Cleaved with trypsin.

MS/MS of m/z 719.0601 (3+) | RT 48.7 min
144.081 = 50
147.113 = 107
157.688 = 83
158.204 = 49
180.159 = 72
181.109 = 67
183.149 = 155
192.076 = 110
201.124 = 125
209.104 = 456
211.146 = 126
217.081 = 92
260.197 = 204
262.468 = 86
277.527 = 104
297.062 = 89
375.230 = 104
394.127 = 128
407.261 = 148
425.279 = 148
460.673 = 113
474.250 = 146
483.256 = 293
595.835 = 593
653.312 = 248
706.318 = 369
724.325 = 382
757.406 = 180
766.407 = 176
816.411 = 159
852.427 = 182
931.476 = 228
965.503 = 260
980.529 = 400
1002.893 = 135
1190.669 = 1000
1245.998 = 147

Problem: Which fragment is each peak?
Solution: 147.113 [y1]; 260.197 [y2]; 375.230 [y3]; 653.312 [y5]; 766.407 [y6]; 980.529 [y8]; 1190.669 [y10]; 595.835 [y10++]; 209.104 [b2]; 724.325 [b7]; 852.427 [b8]; 965.503 [b9]; 483.256 [b9++]; 706.318 [b7-H2O]; 474.250 [b9-H2O++]; 181.109 [a2]; 183.149 [internal-IP-CO]; 201.124 [internal-TV]; 211.146 [internal-IP]; 394.127 [internal-YDD]; 425.279 [internal-IPLT]

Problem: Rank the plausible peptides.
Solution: AHGEETVKIPLTLIYDDIK (near certain)

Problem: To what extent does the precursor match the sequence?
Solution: The m/z should be 719.0597 in theory, so the error is +0.6 ppm.

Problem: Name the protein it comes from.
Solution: (thale cress) hypothetical protein (AT9943_LOCUS9383, A0A7G2EKA0), residues 128 to 146 (not unique: other genes encoding it, 2).

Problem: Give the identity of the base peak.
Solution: The peak at m/z 1190.669 belongs to y10, i.e. the last 10 residues (PLTLIYDDIK), charge 1+.